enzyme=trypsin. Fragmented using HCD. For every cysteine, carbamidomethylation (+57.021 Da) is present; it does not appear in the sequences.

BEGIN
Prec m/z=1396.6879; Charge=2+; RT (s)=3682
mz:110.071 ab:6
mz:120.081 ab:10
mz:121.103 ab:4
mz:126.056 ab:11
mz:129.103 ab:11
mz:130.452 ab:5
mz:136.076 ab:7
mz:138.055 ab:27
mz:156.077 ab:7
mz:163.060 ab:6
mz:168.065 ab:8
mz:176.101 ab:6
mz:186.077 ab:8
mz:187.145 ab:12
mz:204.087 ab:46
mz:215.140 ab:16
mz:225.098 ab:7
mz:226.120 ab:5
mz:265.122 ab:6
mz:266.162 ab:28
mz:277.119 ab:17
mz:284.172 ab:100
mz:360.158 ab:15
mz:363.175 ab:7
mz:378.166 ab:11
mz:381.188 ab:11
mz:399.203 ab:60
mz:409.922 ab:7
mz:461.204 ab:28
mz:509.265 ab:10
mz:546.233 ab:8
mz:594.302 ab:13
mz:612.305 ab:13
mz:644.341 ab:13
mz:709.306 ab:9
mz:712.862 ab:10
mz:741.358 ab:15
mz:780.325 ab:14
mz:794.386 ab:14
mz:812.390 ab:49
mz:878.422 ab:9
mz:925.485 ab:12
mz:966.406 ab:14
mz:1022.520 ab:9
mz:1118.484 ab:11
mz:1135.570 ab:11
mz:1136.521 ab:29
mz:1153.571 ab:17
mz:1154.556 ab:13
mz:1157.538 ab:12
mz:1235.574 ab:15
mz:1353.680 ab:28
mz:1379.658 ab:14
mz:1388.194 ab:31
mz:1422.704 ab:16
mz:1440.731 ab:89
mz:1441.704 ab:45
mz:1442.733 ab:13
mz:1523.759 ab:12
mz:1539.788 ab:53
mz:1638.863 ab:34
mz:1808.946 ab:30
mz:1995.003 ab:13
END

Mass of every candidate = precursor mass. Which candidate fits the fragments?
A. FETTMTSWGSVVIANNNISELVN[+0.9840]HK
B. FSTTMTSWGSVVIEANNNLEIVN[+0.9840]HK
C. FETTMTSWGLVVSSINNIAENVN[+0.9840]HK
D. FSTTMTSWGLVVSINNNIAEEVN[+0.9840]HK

Answer: C (FETTMTSWGLVVSSINNIAENVN[+0.9840]HK). Matching the b and y ions to the spectrum gives 7 for A, 2 for B, 15 for C and 2 for D.

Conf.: high
Annotated peaks: 284.17 (y2) | 399.20 (y3) | 612.31 (y5) | 741.36 (y6) | 812.39 (y7) | 925.49 (y8) | 1153.57 (y10) | 1353.68 (y12) | 1440.73 (y13) | 1539.79 (y14) | 1638.86 (y15) | 1808.95 (y17) | 1995.00 (y18) | 277.12 (b2) | 378.17 (b3) | 129.10 (y1-H2O) | 266.16 (y2-H2O) | 381.19 (y3-H2O) | 794.39 (y7-H2O) | 1135.57 (y10-H2O) | 1422.70 (y13-H2O) | 360.16 (b3-H2O) | 461.20 (b4-H2O) | 780.33 (b7-H2O) | 966.41 (b8-H2O) | 1136.52 (b10-H2O) | 1235.57 (b11-H2O) | 1388.19 (precursor-NH3 2+) | 110.07 (immonium H) | 120.08 (immonium F)